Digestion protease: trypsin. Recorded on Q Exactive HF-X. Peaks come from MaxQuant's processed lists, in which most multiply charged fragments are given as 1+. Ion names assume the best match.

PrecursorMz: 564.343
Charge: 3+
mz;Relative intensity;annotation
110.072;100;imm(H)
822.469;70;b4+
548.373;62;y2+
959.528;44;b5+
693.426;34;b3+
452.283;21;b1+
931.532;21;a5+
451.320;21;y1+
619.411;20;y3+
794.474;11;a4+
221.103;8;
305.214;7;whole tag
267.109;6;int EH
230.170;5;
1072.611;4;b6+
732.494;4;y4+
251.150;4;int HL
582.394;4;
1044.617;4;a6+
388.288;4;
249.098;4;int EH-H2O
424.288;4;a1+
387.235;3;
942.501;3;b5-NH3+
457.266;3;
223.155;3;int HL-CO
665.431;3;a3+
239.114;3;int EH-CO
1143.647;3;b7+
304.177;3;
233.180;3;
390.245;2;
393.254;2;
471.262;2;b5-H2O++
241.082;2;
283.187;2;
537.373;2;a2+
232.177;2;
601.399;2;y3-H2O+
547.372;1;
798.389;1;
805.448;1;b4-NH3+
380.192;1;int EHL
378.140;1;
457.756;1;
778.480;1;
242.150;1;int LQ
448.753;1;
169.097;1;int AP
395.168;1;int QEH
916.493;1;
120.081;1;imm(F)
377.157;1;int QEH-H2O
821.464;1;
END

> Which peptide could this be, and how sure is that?
* (tmtpro)-FLQEHLAPK(tmtpro) [99%]

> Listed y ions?
y1, y2, y3 and y4.

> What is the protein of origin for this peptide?
Isovaleryl-CoA dehydrogenase, mitochondrial (IVD, P26440), residues 59 to 67.